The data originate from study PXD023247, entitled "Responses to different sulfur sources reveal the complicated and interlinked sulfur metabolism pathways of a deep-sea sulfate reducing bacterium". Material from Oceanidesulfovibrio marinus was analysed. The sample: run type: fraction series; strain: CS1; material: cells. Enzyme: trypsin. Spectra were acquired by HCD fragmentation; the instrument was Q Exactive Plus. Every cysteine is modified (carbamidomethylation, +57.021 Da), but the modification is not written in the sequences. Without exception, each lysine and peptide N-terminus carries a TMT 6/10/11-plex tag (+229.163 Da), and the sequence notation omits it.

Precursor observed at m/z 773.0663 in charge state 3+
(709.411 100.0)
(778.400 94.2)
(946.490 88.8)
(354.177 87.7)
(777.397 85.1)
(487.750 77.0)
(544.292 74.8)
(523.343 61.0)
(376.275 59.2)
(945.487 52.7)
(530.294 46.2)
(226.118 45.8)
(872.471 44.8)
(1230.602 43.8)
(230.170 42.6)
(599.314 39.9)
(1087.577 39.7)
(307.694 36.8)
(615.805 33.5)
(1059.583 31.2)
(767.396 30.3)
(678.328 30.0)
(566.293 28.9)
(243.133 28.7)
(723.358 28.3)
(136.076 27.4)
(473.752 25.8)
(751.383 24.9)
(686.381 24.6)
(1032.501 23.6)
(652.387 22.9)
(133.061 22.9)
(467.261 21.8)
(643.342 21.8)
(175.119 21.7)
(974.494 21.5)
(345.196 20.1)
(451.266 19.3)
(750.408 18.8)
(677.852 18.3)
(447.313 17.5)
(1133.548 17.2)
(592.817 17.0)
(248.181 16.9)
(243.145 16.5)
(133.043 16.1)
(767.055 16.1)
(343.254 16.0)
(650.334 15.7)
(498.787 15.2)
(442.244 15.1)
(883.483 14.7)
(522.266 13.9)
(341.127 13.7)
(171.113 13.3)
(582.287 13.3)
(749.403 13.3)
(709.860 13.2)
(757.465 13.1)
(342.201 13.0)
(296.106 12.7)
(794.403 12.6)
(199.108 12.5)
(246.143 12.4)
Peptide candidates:
1. RIDEACLPTCYGEFK [0.99]
Mods: only the fixed ones; Formula: C96[13C]8H163N23[15N]2O30S2; Error: +5.3 ppm; Matched intensity: 44%; Bond coverage: 10 of 14; Source protein: Riboflavin biosynthesis protein RibBA (ribBA, A0A6M4X8P4); Position in protein: 209-223; Neutral mass: 2316.177 Da
Ions assigned: 709.411: y4+, 487.750: b6++, 544.292: b7++, 523.343: y2+, 376.275: y1+, 872.471: y5+, 1230.602: y8+, 230.170: tag ion, 1087.577: b7+, 307.694: b3++, 615.805: y8++, 1059.583: a7+, 767.396: prec-H2O+++ iso1, 723.358: b10++, 136.076: imm. Y, 1032.501: y6+, 652.387: y3+, 643.342: b9++, 974.494: b6+, 1133.548: y7+, 592.817: b8++, 133.043: imm. C(cam), 767.055: prec-H2O+++
Likely interfering peptide: DGEFVPAPQQLN/2 at m/z 772.40, with 133.061: y1+, 246.143: y2+, 599.314: y5+, 678.328: b4+, 777.397: b5+, 945.487: b7+